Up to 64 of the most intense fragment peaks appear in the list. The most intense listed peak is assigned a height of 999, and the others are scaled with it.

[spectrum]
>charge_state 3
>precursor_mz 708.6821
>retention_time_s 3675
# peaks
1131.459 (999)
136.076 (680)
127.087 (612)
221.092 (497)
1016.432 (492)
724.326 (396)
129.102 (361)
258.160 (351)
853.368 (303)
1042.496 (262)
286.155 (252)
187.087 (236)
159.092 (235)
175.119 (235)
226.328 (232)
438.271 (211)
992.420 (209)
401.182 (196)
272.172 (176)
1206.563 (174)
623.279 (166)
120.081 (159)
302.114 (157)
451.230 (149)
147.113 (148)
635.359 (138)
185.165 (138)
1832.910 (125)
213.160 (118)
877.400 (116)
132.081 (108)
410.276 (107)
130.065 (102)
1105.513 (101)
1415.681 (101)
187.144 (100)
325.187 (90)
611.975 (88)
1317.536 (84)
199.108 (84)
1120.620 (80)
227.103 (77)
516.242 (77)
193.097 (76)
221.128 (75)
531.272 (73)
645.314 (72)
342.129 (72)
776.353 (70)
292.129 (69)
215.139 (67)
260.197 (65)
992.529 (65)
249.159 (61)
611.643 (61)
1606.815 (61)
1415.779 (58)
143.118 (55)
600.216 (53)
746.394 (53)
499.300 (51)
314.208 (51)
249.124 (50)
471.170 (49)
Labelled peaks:
imm(F)	120.08
y1-H2O	129.10
imm(Y)	136.08
y1	147.11
a2	193.10
b2	221.09
y2	260.20
b3	292.13
PED internal	342.13
PEDE internal	471.17
PEDEE internal	600.22
y15+++	611.64
y15+++ 13C	611.98
y5	635.36
y12++	746.39
y8	992.53
y9	1120.62
y13	1606.82
y15	1832.91
Putative IDs:
1. YGAPEDEELKTQQPFMLK - confident, 99%
Modified residues: none
Matched intensity: 26%
Bond coverage: 9 of 17
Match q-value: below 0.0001
Neutral mass: 2123.024 Da
Residues whose order the peaks leave open: Y1-G2, P4-E5, E7-L9, T11-Q13, P14-M16
Looks chimeric with: VWDYETGDFER, 2+, precursor 708.81. Ions: y1 175.12, b2 286.16, b3 401.18, y3 451.23, y5 623.28, y6 724.33, y7 853.37, y8 1016.43, y9 1131.46, y10 1317.54

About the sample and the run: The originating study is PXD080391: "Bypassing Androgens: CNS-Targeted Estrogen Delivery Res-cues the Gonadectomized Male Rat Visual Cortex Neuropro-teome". The biological material was derived from Rattus norvegicus. Experimental condition: strain: Brown Norway; material: visual cortex; treatment: orchiectomy. The proteins had been digested by trypsin. Spectra were acquired on Orbitrap Exploris 480.